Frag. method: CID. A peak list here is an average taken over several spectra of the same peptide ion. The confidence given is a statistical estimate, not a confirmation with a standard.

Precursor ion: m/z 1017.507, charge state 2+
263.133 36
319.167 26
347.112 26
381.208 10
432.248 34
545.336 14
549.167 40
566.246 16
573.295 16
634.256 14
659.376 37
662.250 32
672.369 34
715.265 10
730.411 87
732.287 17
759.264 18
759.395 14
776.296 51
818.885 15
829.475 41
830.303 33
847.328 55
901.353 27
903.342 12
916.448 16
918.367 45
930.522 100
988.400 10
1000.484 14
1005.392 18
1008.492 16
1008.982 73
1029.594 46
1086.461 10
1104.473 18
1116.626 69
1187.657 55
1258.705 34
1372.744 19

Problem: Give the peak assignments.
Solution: 319.167: y(3) +GSR, 432.248: y(4) +L, 545.336: y(5) +L, 659.376: y(6) +N, 730.411: y(7) +A, 829.475: y(8) +V, 930.522: y(9) +T, 1029.594: y(10) +V, 1116.626: y(11) +S, 1187.657: y(12) +A, 1258.705: y(13) +A, 1372.744: y(14) +N, 347.112: b(2) +WC[Carbamidomethyl], 549.167: b(4) +SD, 662.250: b(5) +L, 776.296: b(6) +N, 847.328: b(7) +A, 918.367: b(8) +A, 1005.392: b(9) +S, 1104.473: b(10) +V, 759.264: b(6)-NH3, 830.303: b(7)-NH3, 901.353: b(8)-NH3, 1086.461: b(10)-H2O, 634.256: a(5), 1008.492: precursor-H2O++, 1008.982: precursor-NH3++

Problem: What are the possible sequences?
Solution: WC[Carbamidomethyl]SDLNAASVTVANLLGSR, probability 98%